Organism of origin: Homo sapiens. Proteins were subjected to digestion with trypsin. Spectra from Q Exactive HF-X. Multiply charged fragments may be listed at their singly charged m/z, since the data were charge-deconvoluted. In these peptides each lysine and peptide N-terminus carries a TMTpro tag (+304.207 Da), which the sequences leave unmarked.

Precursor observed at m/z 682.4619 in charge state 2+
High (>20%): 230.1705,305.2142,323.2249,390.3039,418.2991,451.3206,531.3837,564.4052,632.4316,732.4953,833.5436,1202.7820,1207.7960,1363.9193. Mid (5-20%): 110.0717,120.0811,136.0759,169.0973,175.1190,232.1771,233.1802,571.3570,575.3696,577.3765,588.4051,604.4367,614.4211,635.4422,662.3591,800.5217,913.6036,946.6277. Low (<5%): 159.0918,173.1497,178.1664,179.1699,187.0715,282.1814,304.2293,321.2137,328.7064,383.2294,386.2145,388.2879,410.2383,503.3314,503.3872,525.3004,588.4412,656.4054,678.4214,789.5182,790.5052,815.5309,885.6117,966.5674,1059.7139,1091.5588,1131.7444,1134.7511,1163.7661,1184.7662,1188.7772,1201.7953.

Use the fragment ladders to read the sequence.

Precursor m/z 682.4619, charge 2+, neutral mass 1362.909 Da.

Start at 19.018 (water plus a proton) and follow the y series from the C-terminus:
y1 451.3206: +432.3028 = K(+304.21)
y2 564.4052: +113.0846 = L/I
y3 635.4422: +71.0370 = A
y4 732.4953: +97.0531 = P
y5 833.5436: +101.0483 = T
y6 946.6277: +113.0841 = L/I
Interval from the last y ion to the full peptide (MH+): 417.29 = L/I with the terminal +304.21

Take a proton (1.007) as the start and read the b series from the N-terminus:
b1 418.2991: +417.2918 = L/I with the terminal +304.21
b2 531.3837: +113.0846 = L/I
b3 632.4316: +101.0479 = T
b5 800.5217: +168.0901 = maybe A + P; order not shown
b6 913.6036: +113.0819 = L/I
Mass difference, last b ion to MH+ minus H2O: 432.30 = K(+304.21)

For the matched peptide, ILTPALK, the calculated mass is 1362.910 Da. Caveat: nothing in these steps tells L from I.

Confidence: 99%
Fragment matches: {"169.0973": "int PA", "282.1814": "int PAL", "305.2142": "intact tag", "383.2294": "int LTPA", "390.3039": "a1", "418.2991": "b1", "451.3206": "y1", "503.3872": "a2", "531.3837": "b2", "564.4052": "y2", "604.4367": "a3", "614.4211": "b3-18", "632.4316": "b3", "635.4422": "y3", "732.4953": "y4", "800.5217": "b5", "815.5309": "y5-18", "833.5436": "y5", "885.6117": "a6", "913.6036": "b6", "946.6277": "y6", "1363.9193": "precursor"}